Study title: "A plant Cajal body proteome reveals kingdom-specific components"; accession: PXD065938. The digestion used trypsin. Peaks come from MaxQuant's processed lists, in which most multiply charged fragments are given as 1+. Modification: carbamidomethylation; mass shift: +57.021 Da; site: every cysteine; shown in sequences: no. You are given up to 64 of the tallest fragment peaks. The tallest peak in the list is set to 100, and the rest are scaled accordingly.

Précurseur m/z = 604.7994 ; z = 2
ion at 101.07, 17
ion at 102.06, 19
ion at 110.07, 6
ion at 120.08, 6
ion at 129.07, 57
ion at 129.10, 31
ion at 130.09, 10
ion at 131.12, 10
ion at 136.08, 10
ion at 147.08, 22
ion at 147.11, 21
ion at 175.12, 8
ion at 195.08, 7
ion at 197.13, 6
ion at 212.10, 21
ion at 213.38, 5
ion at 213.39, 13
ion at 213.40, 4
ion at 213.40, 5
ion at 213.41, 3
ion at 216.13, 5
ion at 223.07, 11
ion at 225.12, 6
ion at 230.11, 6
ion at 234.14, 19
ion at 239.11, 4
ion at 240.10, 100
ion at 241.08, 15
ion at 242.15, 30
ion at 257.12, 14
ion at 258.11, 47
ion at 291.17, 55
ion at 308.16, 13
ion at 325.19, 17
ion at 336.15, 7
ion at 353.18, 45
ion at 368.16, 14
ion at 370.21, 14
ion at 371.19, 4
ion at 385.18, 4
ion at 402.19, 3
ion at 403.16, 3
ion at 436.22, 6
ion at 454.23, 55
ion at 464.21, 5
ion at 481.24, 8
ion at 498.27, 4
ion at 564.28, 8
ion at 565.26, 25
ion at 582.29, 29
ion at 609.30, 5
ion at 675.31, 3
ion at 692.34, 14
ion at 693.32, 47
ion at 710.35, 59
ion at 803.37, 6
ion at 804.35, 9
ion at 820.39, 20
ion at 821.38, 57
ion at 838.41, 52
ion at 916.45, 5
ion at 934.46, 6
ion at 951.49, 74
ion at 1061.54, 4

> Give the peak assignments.
147.11 -> y1 +K, 234.14 -> y2 +S, 291.17 -> y3 +G, 454.23 -> y4 +Y, 582.29 -> y5 +Q, 710.35 -> y6 +Q, 838.41 -> y7 +Q, 951.49 -> y8 +L, 258.11 -> b2 +EQ, 371.19 -> b3 +L, 129.10 -> y1-H2O, 130.09 -> y1-NH3, 216.13 -> y2-H2O, 436.22 -> y4-H2O, 564.28 -> y5-H2O, 565.26 -> y5-NH3, 692.34 -> y6-H2O, 693.32 -> y6-NH3, 820.39 -> y7-H2O, 821.38 -> y7-NH3, 934.46 -> y8-NH3, 1061.54 -> y9-H2O, 240.10 -> b2-H2O, 241.08 -> b2-NH3, 353.18 -> b3-H2O, 481.24 -> b4-H2O, 609.30 -> b5-H2O, 102.06 -> a1, 230.11 -> a2, 242.15 -> int. QL, 257.12 -> int. QQ, 370.21 -> int. QLQ, 385.18 -> int. QQQ, 498.27 -> int. QLQQ, 101.07 -> Imm-Q, 136.08 -> Imm-Y

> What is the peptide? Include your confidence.
EQLQQQYGSK, 99%

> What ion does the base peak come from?
The m/z 240.10 peak is b2-H2O, meaning the first 2 residues (EQ), charge 1+ after loss of water.

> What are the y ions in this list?
y1, y2, y3, y4, y5, y6, y7 and y8.

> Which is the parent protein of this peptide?
CCR4-NOT transcription complex subunit 11 (LOC104214562, A0A1U7VL28, Nicotiana sylvestris), residues 139 to 148; number of other genes with the same peptide: 2.